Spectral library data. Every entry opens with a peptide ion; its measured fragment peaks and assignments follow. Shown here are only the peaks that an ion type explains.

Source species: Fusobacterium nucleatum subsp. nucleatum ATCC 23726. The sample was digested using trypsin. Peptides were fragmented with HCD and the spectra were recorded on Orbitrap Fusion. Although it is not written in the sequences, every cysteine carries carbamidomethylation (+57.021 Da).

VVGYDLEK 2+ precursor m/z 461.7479
129.102 <0.58> "y1-H2O", 130.087 <0.29> "y1-NH3", 136.076 <0.36> "Y immonium", 147.113 <0.52> "y1",
171.150 <1.00> "a2", 199.145 <0.14> "b2", 258.146 <0.29> "y2-H2O", 276.156 <0.24> "y2",
336.120 <0.80> "int(GYD)", 389.241 <0.21> "y3", 449.205 <0.10> "int(GYDL)", 504.268 <0.13> "y4",
724.353 <0.45> "y6"
Certainty: very high

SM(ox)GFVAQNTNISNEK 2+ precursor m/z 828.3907
147.113 <0.25> "y1", 171.077 <0.27> "b2-CH4SO", 205.097 <0.16> "int(GF)", 216.098 <0.21> "int(NT)",
228.098 <0.18> "b3-CH4SO", 228.135 <0.19> "int(NI)", 235.075 <1.00> "b2", 258.145 <0.20> "y2-H2O",
274.086 <0.15> "b3-H2O", 292.097 <0.80> "b3", 304.166 <0.14> "int(GFV)", 390.199 <0.45> "y3",
411.170 <0.92> "a4", 439.165 <0.36> "b4", 477.231 <0.95> "y4", 590.317 <0.28> "y5",
704.357 <0.27> "y6", 805.408 <0.24> "y7", 919.449 <0.37> "y8", 1030.482 <0.28> "y9-NH3",
1047.508 <0.31> "y9", 1101.521 <0.17> "y10-NH3", 1118.546 <1.00> "y10", 1217.614 <0.32> "y11",
1421.705 <0.17> "y13"
Certainty: very high

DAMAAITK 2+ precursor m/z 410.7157
88.039 <0.06> "a1", 104.053 <0.47> "M immonium", 129.102 <0.31> "y1-H2O", 130.086 <0.16> "y1-NH3",
147.113 <0.29> "y1", 157.134 <0.09> "int(AI-CO)", 159.077 <1.00> "a2", 175.090 <0.15> "int(AM-CO)",
185.129 <0.07> "int(AI)", 187.072 <0.25> "b2", 197.129 <0.06> "int(IT-H2O)", 203.085 <0.27> "int(AM)",
215.139 <0.14> "int(IT)", 230.150 <0.17> "y2-H2O", 248.161 <0.69> "y2", 256.166 <0.09> "int(AAI)",
274.123 <0.52> "int(AMA)", 286.177 <0.06> "int(AIT)", 357.214 <0.07> "int(AAIT)", 361.245 <0.14> "y3",
432.282 <0.15> "y4", 503.320 <0.29> "y5", 634.360 <0.09> "y6"
Certainty: very high